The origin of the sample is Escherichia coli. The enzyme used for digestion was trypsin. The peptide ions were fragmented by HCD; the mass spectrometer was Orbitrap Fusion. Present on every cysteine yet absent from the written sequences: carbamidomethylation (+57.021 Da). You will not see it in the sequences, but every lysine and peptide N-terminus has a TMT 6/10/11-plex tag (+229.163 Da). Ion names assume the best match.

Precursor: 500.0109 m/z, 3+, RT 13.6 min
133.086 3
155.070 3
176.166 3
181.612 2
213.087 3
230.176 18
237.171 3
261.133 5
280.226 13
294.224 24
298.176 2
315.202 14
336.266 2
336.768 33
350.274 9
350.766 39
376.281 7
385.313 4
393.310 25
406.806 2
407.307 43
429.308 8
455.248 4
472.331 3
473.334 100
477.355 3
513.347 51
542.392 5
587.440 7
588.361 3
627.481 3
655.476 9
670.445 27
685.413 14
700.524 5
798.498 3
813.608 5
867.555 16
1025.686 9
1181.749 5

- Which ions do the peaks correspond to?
  237.171: y(2)(2+) | 294.224: b(1)(2+) | 350.766: b(2)(2+) | 376.281: y(1) | 407.307: b(3)(2+) | 473.334: y(2) | 513.347: b(5)(2+) | 587.440: b(1) | 588.361: y(3) | 685.413: y(4) | 700.524: b(2) | 798.498: y(5) | 813.608: b(3) | 1025.686: b(5)

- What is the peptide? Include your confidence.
  KILPDPK [high, 99%]

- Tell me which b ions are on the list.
  b1, b2, b3 and b5.